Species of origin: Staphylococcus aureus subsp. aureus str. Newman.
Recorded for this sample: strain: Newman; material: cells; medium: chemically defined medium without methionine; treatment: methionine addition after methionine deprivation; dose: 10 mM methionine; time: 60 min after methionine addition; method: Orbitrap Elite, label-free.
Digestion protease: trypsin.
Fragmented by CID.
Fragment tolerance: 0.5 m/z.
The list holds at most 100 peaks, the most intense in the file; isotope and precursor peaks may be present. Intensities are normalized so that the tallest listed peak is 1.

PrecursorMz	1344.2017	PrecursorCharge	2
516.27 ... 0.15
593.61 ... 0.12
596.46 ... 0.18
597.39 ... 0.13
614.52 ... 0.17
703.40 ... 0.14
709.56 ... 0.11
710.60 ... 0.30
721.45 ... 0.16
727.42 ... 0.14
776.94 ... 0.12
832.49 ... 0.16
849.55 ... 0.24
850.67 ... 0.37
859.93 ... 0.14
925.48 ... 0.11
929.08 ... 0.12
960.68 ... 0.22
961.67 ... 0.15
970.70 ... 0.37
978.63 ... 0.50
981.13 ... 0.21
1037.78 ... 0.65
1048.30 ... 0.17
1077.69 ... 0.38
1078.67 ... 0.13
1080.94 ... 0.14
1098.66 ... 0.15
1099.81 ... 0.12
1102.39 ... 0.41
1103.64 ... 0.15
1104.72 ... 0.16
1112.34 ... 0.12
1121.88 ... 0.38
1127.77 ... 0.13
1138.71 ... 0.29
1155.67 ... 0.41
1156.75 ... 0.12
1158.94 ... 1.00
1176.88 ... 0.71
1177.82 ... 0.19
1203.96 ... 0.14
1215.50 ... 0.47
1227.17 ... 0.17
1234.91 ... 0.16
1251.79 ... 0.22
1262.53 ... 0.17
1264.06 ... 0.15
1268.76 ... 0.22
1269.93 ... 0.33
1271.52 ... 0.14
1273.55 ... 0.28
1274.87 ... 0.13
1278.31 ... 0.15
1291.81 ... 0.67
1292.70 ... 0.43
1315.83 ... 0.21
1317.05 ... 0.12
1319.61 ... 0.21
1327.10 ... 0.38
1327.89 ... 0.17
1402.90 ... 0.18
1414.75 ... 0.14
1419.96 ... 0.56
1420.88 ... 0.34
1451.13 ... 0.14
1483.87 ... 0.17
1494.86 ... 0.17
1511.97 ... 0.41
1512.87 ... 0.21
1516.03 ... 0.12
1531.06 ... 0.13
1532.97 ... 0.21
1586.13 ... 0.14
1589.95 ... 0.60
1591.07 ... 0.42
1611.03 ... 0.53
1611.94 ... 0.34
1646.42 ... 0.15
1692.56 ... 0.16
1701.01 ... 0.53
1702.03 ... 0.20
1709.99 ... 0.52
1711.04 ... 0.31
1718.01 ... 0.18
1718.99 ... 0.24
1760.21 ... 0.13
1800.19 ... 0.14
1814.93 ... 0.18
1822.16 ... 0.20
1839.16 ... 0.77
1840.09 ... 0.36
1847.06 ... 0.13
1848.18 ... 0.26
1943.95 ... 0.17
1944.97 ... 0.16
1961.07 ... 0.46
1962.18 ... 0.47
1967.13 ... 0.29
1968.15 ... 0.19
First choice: [Carbamidomethyl]-SNILELNEQGIKDVVEQQFEVAK, low, 50%
Neutral mass: 2686.389 Da
Explained peaks: 593.61 (y5), 596.46 (b5-18), 614.52 (b5), 709.56 (b6-18), 710.60 (y12(2+) or b6-17), 721.45 (y6), 727.42 (b6), 832.49 (y7-17), 849.55 (y7), 960.68 (y8-18), 961.67 (y8-18+i), 970.70 (b8), 978.63 (y8), 981.13 (y17(2+)), 1037.78 (y18(2+)), 1077.69 (y9), 1078.67 (y9+i), 1098.66 (b9), 1099.81 (b9+i), 1102.39 (y19(2+)), 1121.88 (b19(2+)), 1127.77 (a10), 1138.71 (b10-17), 1155.67 (b10), 1156.75 (b10+i), 1158.94 (y20(2+)), 1176.88 (y10), 1177.82 (y10+i), 1215.50 (y21(2+)), 1251.79 (b11-17), 1268.76 (b11), 1274.87 (y11-17), 1291.81 (y11), 1292.70 (y11+i), 1402.90 (y12-17), 1419.96 (y12), 1420.88 (y12+i), 1494.86 (b13-17), 1511.97 (b13), 1512.87 (b13+i), 1516.03 (y13-17), 1532.97 (y13), 1589.95 (y14), 1591.07 (y14+i), 1611.03 (b14), 1611.94 (b14+i), 1709.99 (b15), 1711.04 (b15+i), 1718.01 (y15), 1822.16 (b16-17), 1839.16 (b16), 1840.09 (b16+i), 1847.06 (y16), 1961.07 (y17), 1962.18 (y17+i), 1967.13 (b17), 1968.15 (b17+i)